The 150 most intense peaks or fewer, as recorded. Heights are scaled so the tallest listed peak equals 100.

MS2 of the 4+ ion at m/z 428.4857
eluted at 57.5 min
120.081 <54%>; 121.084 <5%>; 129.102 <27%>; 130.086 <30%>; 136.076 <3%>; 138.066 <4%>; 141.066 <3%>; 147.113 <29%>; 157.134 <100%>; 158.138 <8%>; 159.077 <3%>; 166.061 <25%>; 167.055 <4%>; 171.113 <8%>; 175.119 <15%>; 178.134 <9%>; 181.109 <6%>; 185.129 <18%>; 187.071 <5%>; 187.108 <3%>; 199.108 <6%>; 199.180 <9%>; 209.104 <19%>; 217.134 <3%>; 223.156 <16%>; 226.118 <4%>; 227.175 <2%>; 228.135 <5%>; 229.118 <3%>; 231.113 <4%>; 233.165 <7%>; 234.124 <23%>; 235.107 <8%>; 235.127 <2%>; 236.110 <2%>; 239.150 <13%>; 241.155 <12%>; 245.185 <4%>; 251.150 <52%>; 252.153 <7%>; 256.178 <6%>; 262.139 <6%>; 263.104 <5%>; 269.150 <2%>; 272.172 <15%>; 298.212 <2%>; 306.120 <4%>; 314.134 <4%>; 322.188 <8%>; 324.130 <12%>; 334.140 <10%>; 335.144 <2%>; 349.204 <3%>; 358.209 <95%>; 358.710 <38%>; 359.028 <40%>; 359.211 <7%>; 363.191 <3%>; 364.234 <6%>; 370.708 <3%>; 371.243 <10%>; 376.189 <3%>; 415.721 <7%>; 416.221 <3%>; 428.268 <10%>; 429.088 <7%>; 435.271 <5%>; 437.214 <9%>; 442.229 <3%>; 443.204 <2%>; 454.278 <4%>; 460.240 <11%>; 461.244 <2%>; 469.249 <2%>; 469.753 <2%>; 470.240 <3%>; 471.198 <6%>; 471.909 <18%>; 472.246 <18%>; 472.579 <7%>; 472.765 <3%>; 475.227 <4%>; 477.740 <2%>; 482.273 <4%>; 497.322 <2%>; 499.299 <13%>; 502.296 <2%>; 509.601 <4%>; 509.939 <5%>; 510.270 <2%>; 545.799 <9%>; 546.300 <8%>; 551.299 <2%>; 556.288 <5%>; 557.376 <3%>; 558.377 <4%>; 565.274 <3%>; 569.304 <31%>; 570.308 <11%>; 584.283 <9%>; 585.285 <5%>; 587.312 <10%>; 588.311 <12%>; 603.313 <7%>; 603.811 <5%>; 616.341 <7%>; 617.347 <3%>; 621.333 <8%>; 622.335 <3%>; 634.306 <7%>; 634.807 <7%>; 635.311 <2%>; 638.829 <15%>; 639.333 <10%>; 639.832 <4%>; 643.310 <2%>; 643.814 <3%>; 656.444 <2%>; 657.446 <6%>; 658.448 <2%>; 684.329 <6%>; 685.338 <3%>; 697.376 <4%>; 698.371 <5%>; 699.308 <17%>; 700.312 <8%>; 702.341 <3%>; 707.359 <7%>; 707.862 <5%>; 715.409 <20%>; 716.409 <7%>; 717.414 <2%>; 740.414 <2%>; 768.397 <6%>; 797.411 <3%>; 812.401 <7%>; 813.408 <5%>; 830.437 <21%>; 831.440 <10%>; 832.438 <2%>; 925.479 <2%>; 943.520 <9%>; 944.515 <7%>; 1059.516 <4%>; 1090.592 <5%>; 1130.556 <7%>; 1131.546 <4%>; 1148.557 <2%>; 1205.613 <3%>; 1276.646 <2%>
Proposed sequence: AILHADFLDVRPTDK, confident
Mass error: +2.1 ppm; Share of listed intensity explained: 66%; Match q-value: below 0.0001; Protein: Large ribosomal subunit protein bL25 (rplY, Q1D293); Taxon: Myxococcus xanthus; Measured neutral mass: 1709.914 Da; Residues the ladder does not order: A1-I2
Matched peaks: 120.081 Imm-F | 121.084 Imm-F iso1 | 129.102 y1-H2O | 130.086 y1-NH3 | 147.113 y1 | 157.134 a2 | 158.138 a2 iso1 | 159.077 internal AD-CO | 171.113 internal PT-CO | 181.109 internal HA-CO | 185.129 b2 | 187.071 internal AD | 199.108 internal PT | 199.180 internal IL-CO | 209.104 internal HA | 223.156 internal LH-CO | 227.175 internal IL | 229.118 internal LD | 235.107 internal DF-CO | 236.110 internal DF-CO iso1 | 251.150 internal LH | 252.153 internal LH iso1 | 256.178 internal VR | 262.139 y2 | 263.104 internal DF | 298.212 b3 | 314.134 internal PTD | 322.188 internal LHA | 324.130 internal HAD | 334.140 internal ADF | 335.144 internal ADF iso1 | 349.204 y6-H2O++ | 358.209 y6++ | 358.710 y6++ iso1 | 359.211 y6++ iso2 | 363.191 y3 | 364.234 internal ILH | 376.189 internal DFL | 415.721 y7++ | 416.221 y7++ iso1 | 435.271 b4 | 437.214 internal LHAD | 442.229 y4-H2O | 454.278 internal VRPT | 460.240 y4 | 461.244 y4 iso1 | 471.198 internal HADF | 471.909 y12+++ | 472.246 y12+++ iso1 | 472.579 y12+++ iso2 | 509.601 y13+++ | 509.939 y13+++ iso1 | 510.270 y13+++ iso2 | 545.799 y9++ | 546.300 y9++ iso1 | 603.313 y10++ | 603.811 y10++ iso1 | 616.341 y5 | 617.347 y5 iso1 | 621.333 b6 | 622.335 b6 iso1 | 638.829 y11++ | 639.333 y11++ iso1 | 639.832 y11++ iso2 | 707.359 y12++ | 707.862 y12++ iso1 | 715.409 y6 | 716.409 y6 iso1 | 717.414 y6 iso2 | 740.414 a7 | 768.397 b7 | 830.437 y7 | 831.440 y7 iso1 | 832.438 y7 iso2 | 943.520 y8 | 944.515 y8 iso1 | 1090.592 y9 | 1205.613 y10 | 1276.646 y11

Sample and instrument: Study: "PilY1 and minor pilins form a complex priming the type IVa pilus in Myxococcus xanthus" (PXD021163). The sample was sourced from Myxococcus xanthus DK 1622. Conditions of this sample: strain: DK1622 derivative. The protease used was trypsin. Note that the instrument was Q Exactive.